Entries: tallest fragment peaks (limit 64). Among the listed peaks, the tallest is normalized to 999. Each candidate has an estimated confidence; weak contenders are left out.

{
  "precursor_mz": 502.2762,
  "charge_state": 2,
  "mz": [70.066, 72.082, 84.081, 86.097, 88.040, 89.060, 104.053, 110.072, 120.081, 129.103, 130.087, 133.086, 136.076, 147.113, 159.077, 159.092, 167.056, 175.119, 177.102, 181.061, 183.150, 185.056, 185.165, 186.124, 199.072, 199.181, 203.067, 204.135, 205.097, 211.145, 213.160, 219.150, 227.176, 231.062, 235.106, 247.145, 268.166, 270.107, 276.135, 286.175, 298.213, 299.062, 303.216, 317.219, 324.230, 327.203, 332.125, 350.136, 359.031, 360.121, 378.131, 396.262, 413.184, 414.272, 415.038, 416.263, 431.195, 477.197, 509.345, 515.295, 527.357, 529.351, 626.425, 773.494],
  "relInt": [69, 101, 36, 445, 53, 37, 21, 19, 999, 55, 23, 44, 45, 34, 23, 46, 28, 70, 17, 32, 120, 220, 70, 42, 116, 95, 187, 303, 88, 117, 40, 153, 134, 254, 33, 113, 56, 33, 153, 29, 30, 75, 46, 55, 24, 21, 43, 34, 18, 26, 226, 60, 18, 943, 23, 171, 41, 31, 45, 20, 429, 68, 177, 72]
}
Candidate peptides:
1. DDFVIPIGK (secure, 99%)
Calculated mass: 1002.5386 Da
Matched intensity: 74%
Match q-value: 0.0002
From protein: Pyruvate dehydrogenase E1 component subunit beta (SMACR_01215, A0A8S8ZN94)
Protein positions: 238-246
Taxon: Sordaria macrospora
Observed mass: 1002.538 Da
Residues the ladder does not order: none
Peak identities: 70.066 is immonium P; 72.082 is immonium V; 84.081 is immonium K-NH3; 86.097 is immonium L/I; 88.040 is a1; 120.081 is immonium F; 129.103 is y1-H2O; 130.087 is y1-NH3; 147.113 is y1; 183.150 is internal IP-CO; 185.165 is internal VI-CO; 186.124 is y2-H2O; 203.067 is a2; 204.135 is y2; 211.145 is internal IP; 213.160 is internal VI; 219.150 is internal FV-CO; 231.062 is b2; 247.145 is internal FV; 268.166 is internal PIG; 317.219 is y3; 324.230 is internal IPI; 350.136 is a3; 360.121 is b3-H2O; 378.131 is b3; 396.262 is y4-H2O; 414.272 is y4; 477.197 is b4; 527.357 is y5; 626.425 is y6; 773.494 is y7

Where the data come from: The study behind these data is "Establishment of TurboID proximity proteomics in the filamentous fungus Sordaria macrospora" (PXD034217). Sample from Sordaria macrospora. Sample conditions: material: mycelium; medium: Sordaria Westergaard's medium with 50 nM biotin and 40 mg/L arginine; time: 4 days growth; treatment: biotin boost 10 µM, 30 min; extract: biotin affinity purification (Strep-Tactin). The protease here was trypsin. Tandem mass spectra were obtained on Q Exactive HF. Peaks come from MaxQuant's processed lists, in which most multiply charged fragments are given as 1+.